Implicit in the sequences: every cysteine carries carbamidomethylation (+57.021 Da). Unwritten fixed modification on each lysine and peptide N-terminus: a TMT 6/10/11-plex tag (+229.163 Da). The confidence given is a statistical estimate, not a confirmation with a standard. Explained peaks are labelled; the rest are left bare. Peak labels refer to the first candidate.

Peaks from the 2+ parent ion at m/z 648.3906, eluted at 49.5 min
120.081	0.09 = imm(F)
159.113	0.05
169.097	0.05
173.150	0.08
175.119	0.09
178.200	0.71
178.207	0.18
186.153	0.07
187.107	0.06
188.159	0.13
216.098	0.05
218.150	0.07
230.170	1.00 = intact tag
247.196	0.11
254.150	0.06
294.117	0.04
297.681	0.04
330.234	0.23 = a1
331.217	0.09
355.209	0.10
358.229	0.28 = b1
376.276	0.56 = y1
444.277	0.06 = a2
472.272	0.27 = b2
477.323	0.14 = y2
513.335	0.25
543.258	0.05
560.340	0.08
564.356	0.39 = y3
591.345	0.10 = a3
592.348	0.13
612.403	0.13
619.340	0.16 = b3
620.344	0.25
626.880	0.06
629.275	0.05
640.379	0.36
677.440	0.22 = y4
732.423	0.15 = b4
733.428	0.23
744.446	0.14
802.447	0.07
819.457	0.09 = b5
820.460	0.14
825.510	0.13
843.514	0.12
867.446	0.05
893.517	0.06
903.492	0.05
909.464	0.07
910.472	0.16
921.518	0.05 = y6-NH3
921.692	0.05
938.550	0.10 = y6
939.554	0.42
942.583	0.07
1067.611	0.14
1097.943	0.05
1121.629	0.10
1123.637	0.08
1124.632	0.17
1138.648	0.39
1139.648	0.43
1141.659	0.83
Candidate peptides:
1. QNFLSTK [0.99]
Mass error: +1.2 ppm
Matched intensity: 35%
Bond coverage: 6 of 6
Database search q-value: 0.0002
Protein's organism: Mus musculus
Measured neutral mass: 1294.767 Da
Order not fixed by the main ion series: none

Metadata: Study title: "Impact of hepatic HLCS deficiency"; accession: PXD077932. Material from Mus musculus was analysed. Conditions of this sample: run type: fraction series; material: liver; genotype: Hlcs floxed; time: 24 h fasted; tmt mix: eGFP-injected control and iCre-injected Hlcs liver knockout; fraction: 11. The protein sample was treated with trypsin for digestion. Fragment spectra were generated by HCD and measured on Orbitrap Fusion Lumos.